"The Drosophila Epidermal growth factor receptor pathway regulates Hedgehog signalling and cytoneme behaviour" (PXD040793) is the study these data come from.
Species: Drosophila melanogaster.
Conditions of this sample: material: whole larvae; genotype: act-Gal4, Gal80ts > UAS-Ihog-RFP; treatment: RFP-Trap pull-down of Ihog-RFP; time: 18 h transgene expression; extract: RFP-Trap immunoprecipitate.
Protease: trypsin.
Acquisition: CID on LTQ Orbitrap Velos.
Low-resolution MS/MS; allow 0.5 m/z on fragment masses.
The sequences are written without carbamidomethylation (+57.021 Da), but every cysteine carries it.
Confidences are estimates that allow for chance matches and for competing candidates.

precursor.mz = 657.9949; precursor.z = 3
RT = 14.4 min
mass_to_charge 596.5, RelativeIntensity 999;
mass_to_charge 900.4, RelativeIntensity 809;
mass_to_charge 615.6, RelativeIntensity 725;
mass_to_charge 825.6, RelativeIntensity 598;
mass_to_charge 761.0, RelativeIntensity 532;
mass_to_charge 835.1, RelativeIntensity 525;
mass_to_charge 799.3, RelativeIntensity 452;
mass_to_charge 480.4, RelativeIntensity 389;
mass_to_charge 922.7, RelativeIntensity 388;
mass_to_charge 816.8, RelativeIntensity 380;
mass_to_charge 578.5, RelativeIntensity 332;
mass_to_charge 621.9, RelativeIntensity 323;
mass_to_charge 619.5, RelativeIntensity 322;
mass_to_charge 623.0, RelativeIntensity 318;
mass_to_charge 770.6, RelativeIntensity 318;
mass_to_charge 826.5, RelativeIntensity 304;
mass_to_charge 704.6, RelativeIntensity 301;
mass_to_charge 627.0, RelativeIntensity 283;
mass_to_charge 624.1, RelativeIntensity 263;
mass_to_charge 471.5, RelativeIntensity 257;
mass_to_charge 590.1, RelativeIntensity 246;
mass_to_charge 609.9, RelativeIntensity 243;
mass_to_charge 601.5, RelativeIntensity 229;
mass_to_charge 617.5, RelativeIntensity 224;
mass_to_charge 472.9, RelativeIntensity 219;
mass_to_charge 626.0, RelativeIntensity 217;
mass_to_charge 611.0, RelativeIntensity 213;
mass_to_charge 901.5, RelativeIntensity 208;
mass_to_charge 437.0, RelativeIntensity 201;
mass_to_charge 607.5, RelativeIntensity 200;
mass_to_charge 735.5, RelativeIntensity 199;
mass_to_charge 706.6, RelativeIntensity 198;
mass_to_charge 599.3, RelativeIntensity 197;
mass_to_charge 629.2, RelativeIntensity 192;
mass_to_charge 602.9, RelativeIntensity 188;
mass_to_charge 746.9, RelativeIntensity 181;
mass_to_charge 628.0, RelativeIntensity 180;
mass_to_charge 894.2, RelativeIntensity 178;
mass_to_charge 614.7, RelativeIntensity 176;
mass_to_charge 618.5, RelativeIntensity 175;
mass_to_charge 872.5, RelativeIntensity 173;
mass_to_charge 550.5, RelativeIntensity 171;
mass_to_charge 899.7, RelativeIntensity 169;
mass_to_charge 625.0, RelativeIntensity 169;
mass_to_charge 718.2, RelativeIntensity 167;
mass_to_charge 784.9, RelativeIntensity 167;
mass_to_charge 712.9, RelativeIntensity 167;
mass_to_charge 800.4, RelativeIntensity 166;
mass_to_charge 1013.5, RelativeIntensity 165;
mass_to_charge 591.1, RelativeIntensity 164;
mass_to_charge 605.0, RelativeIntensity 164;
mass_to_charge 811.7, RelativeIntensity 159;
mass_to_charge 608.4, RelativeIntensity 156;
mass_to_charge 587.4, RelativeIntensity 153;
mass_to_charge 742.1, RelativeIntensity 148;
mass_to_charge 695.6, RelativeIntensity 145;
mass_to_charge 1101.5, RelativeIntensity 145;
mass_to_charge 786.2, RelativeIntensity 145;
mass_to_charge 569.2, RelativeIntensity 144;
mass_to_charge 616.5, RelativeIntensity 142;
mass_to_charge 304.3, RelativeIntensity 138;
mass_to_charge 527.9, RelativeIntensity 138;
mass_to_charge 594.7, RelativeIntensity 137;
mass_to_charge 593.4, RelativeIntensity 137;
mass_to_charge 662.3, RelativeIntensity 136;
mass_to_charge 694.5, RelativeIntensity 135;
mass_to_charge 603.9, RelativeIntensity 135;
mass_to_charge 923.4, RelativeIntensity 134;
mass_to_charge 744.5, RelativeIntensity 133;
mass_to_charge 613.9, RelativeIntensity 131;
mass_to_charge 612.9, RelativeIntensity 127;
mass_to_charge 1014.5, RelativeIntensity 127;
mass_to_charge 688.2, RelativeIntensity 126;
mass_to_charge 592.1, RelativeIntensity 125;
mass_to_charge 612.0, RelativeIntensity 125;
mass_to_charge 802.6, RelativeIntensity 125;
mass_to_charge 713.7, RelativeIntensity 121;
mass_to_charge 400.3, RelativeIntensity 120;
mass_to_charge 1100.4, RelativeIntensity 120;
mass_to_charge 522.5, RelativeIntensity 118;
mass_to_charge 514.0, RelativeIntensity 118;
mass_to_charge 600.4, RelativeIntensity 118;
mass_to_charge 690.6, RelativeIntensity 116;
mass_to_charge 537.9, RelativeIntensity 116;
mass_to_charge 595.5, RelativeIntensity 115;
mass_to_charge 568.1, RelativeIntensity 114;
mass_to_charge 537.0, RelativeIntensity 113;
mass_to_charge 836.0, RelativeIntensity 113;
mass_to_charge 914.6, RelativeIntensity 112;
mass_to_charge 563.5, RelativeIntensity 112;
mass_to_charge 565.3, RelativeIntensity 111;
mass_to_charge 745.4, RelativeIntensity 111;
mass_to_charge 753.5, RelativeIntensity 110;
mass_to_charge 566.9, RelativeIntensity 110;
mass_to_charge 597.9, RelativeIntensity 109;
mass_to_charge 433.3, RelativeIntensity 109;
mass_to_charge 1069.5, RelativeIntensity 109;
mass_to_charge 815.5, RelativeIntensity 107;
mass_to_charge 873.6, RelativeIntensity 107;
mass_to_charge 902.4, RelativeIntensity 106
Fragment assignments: 304.3 = y2; 433.3 = y3; 662.3 = y5; 799.3 = y6; 900.4 = y7; 1013.5 = y8; 1100.4 = y9; 619.5 = y10++; 704.6 = y12++; 761.0 = y13++; 825.6 = y14++; 894.2 = y15++; 596.5 = y15+++; 922.7 = y16++; 615.6 = y16+++; 565.3 = b5; 735.5 = b7; 872.5 = b8; 437.0 = b8++; 480.4 = b9++; 537.0 = b10++; 587.4 = b11++; 712.9 = b13++; 770.6 = b14++; 835.1 = b15++; 899.7 = b16++; 578.5 = b11-H2O++; 800.4 = y6 13C; 873.6 = b8 13C; 901.5 = y7 13C; 1014.5 = y8 13C
Call: KGHEIAVHSITHNDEER - 99%
Molecular formula: C82H130N28O29
Protein match: RE22242p (serp, Q86P23)
Position in protein: 256-272
Order not fixed by the main ion series: A6-V7